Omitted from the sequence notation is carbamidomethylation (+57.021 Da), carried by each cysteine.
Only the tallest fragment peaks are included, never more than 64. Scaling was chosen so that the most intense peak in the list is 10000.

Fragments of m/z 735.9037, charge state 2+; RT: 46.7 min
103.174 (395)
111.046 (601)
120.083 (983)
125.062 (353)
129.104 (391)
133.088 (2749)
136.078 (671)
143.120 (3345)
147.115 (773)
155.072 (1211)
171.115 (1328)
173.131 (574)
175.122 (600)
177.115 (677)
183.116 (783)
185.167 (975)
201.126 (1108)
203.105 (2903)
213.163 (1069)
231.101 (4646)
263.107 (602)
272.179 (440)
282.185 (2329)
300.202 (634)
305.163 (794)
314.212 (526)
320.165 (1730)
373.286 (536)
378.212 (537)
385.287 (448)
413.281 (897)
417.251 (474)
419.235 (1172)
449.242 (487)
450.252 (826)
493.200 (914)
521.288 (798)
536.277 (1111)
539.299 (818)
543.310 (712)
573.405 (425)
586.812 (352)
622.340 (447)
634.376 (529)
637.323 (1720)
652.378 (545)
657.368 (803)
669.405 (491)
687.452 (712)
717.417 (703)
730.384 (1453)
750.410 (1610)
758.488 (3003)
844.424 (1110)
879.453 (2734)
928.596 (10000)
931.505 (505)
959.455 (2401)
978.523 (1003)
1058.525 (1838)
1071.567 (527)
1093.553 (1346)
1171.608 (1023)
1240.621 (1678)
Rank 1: VTVLVDNPTDIER
Confidence: firm
Not ruled out: none
Modified residues: none
Formula: C63H107N17O23
Calculated monoisotopic mass: 1469.7726 Da
Error: +13.8 ppm
Share of listed intensity explained: 19%
Backbone bonds with an ion: 8 of 12
Protein: LysR family transcriptional regulator (BTBSAS_20167, A0A1D2KZ27)
Residues whose order the peaks leave open: V1-T2, P8-D10, I11-E12
Fragment ions: 173.131 a2, 175.122 y1, 183.116 b2-H2O, 201.126 b2, 282.185 b3-H2O, 385.287 a4, 413.281 b4, 417.251 y3, 730.384 y6, 844.424 y7, 959.455 y8, 1058.525 y9, 1171.608 y10
Another precursor seems to contribute: TEFDVELTSAGSSK, 2+, precursor 735.86. Ions: 147.115 y1, 231.101 b2, 449.242 y5, 493.200 b4, 536.277 y6, 637.323 y7, 750.410 y8, 879.453 y9, 978.523 y10, 1093.553 y11, 1240.621 y12

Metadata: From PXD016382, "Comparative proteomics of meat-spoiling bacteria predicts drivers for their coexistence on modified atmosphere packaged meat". Conditions of this sample: material: bacterial cells; medium: meat simulation medium; time: exponential growth phase. Digest: trypsin. Spectra from Q Exactive HF-X, fragmentation method HCD.